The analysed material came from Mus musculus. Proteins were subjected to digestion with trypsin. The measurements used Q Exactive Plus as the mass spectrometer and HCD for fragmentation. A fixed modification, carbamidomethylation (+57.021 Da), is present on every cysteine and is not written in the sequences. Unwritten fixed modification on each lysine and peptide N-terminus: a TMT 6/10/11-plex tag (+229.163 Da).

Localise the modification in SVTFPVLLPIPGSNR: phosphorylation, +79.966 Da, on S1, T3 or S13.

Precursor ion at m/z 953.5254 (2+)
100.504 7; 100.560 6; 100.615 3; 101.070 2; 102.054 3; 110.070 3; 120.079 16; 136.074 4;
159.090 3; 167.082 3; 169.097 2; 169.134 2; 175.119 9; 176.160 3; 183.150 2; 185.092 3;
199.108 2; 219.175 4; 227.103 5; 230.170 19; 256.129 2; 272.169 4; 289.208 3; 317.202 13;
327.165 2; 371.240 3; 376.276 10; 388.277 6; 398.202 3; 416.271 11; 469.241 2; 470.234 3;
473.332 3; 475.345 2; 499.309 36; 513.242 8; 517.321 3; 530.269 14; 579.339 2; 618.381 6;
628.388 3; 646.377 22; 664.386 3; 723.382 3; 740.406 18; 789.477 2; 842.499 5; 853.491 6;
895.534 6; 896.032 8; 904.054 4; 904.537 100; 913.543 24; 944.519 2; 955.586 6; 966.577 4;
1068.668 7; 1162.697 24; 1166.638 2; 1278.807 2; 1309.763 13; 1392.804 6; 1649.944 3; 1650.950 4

The modification is assigned to T3: SVT[+79.9663]FPVLLPIPGSNR. b1 at 317.202 and b2 at 416.271 will fit T3 but will not fit S1. There is a fit between y5 at 530.269, y7 at 740.406 and y11 at 1162.697 and T3, and none between y5 at 530.269, y7 at 740.406 and y11 at 1162.697 and S13.

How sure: high, 99%
Peak labels: 120.079 (immonium F), 175.119 (y1), 230.170 (intact tag), 289.208 (a1), 317.202 (b1), 388.277 (a2), 416.271 (b2), 499.309 (b3-H3PO4), 513.242 (y5-NH3), 530.269 (y5), 646.377 (b4-H3PO4), 723.382 (y7-NH3), 740.406 (y7), 842.499 (b6-H3PO4), 853.491 (y8), 904.537 (precursor-H3PO4(2+)), 944.519 (precursor-H2O(2+)), 955.586 (b7-H3PO4), 966.577 (y9), 1068.668 (b8-H3PO4), 1162.697 (y11), 1166.638 (b8), 1278.807 (b10-H3PO4), 1309.763 (y12), 1392.804 (y13-H3PO4)